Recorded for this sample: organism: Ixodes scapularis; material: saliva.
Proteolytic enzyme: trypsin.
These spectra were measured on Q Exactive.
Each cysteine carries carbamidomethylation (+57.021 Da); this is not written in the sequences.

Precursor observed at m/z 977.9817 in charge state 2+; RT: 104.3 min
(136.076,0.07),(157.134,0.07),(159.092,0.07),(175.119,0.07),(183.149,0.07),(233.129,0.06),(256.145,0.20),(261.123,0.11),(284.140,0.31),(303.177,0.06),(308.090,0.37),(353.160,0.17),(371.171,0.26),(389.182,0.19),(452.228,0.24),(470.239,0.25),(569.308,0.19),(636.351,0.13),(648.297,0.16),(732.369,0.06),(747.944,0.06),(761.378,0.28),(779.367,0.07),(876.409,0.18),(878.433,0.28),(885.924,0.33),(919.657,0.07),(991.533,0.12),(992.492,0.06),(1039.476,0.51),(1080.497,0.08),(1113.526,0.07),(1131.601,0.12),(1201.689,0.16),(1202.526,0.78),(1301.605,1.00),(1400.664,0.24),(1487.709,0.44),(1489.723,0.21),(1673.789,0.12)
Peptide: ALPWSVVYYDLSEEQR 0.99
Modified residues: none; Matched intensity: 72%; Bond coverage: 12 of 15; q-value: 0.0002; Observed mass: 1953.949 Da; Residues whose order the peaks leave open: A1-L2, S12-E14
Peaks accounted for:
- 175.119: y_1+
- 303.177: y_2+
- 648.297: y_5+
- 761.378: y_6+
- 876.409: y_7+
- 1039.476: y_8+
- 1202.526: y_9+
- 1301.605: y_10+
- 1400.664: y_11+
- 1487.709: y_12+
- 1673.789: y_13+
- 885.924: y_14++
- 636.351: b_6-H2O+
- 157.134: a_2+
- 256.145: PW-CO internal
- 284.140: PW internal
- 353.160: PWS-H2O internal
- 371.171: PWS internal
- 470.239: PWSV internal
- 569.308: PWSVV internal
- 732.369: PWSVVY internal
- 136.076: immonium Y
- 159.092: immonium W